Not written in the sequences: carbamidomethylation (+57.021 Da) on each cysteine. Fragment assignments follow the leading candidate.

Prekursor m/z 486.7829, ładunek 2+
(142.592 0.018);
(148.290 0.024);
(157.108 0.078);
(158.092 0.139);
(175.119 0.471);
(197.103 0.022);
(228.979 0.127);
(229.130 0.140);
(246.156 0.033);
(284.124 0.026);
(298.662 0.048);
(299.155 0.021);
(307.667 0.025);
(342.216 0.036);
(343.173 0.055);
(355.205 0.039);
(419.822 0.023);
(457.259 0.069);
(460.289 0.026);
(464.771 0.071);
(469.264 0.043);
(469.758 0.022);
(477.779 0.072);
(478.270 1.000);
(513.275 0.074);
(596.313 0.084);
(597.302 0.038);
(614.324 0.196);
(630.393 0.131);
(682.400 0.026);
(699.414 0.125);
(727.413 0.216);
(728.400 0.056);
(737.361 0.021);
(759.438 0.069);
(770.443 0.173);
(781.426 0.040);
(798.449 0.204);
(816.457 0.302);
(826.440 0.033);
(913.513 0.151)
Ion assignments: 175.119 [y1]; 246.156 [y2]; 460.289 [y4]; 630.393 [y6]; 759.438 [y7]; 816.457 [y8]; 343.173 [b3]; 513.275 [b5]; 614.324 [b6]; 307.667 [b6^2]; 727.413 [b7]; 798.449 [b8]; 157.108 [y1-18]; 158.092 [y1-17]; 229.130 [y2-17]; 342.216 [y3-17]; 197.103 [b2-17]; 596.313 [b6-18]; 597.302 [b6-17]; 298.662 [b6-18^2]; 299.155 [b6-17^2]; 355.205 [b7-18^2]; 781.426 [b8-17]; 699.414 [a7]; 477.779 [parent-18^2]; 478.270 [parent-17^2]
Candidate sequences:
  RGEGLTLAR [99%]
Modified residues: none
Chemical formula: C40H73N15O13
Matched intensity: 81%
Backbone bonds with an ion: 7 of 8
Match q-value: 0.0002
Neutral mass: 971.551 Da

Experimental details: Conditions of this sample: organism: Metallosphaera javensis; material: whole cells; treatment: none (host monoculture). Protein cleavage by trypsin. Instrument: Orbitrap Exploris 480; fragmentation: HCD.